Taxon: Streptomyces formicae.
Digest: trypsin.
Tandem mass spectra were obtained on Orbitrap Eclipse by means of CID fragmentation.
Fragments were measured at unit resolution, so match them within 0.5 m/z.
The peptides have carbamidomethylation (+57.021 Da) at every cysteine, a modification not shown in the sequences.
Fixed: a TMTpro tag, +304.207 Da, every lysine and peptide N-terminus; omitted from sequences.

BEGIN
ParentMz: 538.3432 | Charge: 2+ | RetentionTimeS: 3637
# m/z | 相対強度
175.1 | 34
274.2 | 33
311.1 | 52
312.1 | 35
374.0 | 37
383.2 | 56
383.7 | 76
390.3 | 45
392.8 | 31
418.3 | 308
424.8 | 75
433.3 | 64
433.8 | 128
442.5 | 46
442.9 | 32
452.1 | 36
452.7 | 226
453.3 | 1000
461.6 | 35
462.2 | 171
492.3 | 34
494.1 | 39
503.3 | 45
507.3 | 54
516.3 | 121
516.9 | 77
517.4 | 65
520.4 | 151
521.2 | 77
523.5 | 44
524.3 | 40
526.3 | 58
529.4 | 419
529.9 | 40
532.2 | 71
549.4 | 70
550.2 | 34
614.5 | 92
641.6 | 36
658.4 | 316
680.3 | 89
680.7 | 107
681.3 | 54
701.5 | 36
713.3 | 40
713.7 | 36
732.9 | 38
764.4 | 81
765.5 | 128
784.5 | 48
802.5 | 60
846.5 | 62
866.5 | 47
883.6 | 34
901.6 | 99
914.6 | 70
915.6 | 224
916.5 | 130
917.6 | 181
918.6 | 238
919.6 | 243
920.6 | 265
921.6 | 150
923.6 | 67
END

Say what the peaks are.
175.1 [y(1)], 274.2 [y(2)], 390.3 [a(1)], 418.3 [b(1)], 462.2 [y(4)], 529.4 [precursor-H2O++], 614.5 [b(3)], 658.4 [y(6)], 701.5 [b(4)], 784.5 [b(5)-H2O], 802.5 [b(5)], 883.6 [b(6)-H2O], 901.6 [b(6)]

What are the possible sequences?
  LPVSTVR (good)

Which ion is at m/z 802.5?
At m/z 802.5: b(5), corresponding to the first 5 residues (LPVST), charge 1+.

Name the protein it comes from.
Peptidase S8/S53 domain-containing protein (KY5_5080, A0A291QEW0), residues 1016 to 1022.

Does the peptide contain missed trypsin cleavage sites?
None.

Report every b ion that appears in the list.
b1, b3, b4, b5 and b6.